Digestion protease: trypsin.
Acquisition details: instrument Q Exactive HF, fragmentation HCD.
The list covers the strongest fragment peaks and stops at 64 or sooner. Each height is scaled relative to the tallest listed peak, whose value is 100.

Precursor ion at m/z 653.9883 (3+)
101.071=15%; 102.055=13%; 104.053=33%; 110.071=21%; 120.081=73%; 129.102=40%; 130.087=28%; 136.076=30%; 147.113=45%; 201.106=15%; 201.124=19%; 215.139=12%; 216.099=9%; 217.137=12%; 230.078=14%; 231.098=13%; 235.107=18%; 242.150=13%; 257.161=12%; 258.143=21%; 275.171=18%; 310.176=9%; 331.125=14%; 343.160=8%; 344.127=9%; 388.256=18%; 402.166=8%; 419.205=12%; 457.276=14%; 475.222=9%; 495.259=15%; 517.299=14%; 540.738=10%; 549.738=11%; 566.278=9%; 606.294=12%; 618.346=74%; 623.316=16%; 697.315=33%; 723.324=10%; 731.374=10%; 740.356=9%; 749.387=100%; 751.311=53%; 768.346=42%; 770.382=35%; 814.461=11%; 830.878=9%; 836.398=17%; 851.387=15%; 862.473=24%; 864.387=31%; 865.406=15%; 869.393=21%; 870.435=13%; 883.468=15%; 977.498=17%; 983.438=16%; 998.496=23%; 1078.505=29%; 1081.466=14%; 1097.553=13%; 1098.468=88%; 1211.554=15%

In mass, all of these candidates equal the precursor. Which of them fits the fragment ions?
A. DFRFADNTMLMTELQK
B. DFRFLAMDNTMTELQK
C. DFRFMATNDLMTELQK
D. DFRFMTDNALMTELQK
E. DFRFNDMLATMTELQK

C, which is DFRFMATNDLMTELQK.

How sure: 0.90
Fragment annotation: {"147.11": "y1", "275.17": "y2", "388.26": "y3", "517.30": "y4", "618.35": "y5", "749.39": "y6", "862.47": "y7", "977.50": "y8", "419.21": "b3", "566.28": "b4", "697.32": "b5", "768.35": "b6", "869.39": "b7", "983.44": "b8", "1098.47": "b9", "549.74": "b9^2", "1211.55": "b10", "129.10": "y1-H2O", "130.09": "y1-NH3", "257.16": "y2-H2O", "258.14": "y2-NH3", "731.37": "y6-H2O", "623.32": "y11-H2O^2", "851.39": "b7-H2O", "540.74": "b9-H2O^2", "235.11": "a2", "740.36": "a6", "216.10": "int(TN)", "230.08": "int(ND)", "231.10": "int(TE)", "242.15": "int(LQ)", "331.13": "int(TND)", "343.16": "int(NDL)", "475.22": "int(LMTE)", "101.07": "imm. Q", "102.06": "imm. E", "104.05": "imm. M", "120.08": "imm. F"}